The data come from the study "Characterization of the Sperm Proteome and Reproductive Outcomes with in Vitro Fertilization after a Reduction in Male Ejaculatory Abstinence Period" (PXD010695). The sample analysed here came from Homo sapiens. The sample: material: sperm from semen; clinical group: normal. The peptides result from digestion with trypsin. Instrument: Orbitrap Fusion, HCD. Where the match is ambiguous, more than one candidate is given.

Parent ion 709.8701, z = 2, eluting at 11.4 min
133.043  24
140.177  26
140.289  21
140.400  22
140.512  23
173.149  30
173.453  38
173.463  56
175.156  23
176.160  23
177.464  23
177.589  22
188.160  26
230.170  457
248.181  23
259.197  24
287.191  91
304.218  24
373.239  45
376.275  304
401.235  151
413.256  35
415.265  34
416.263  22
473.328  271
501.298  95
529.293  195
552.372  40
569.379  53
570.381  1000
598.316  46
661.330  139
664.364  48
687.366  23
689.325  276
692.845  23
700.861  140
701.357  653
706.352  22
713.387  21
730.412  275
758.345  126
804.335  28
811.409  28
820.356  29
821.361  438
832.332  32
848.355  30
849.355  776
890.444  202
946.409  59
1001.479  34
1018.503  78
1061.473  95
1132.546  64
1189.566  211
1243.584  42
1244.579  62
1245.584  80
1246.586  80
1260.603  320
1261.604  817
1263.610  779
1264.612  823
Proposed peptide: (+229.16)-GNQC(+57.02)C(+57.02)PPK(+229.16), 99%
Formula: C53[13C]8H101N15[15N]2O17S2 | Monoisotopic mass: 1417.7212 Da | Explained intensity: 58% | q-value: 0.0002 | Species: Homo sapiens | Measured neutral mass: 1417.726 Da
Peaks accounted for: imm. C(cam) 133.043 | whole tag 230.170 | a1 259.197 | b1 287.191 | a2 373.239 | y1 376.275 | b2 401.235 | y2 473.328 | a3 501.298 | b3 529.293 | y3-H2O 552.372 | y3 570.381 | a4 661.330 | b4 689.325 | precursor-H2O 2+ 700.861 | precursor-NH3 2+ 701.357 | y4-NH3 713.387 | y4 730.412 | a5 821.361 | b5-NH3 832.332 | b5 849.355 | y5 890.444 | b6 946.409 | y6-NH3 1001.479 | y6 1018.503 | y7 1132.546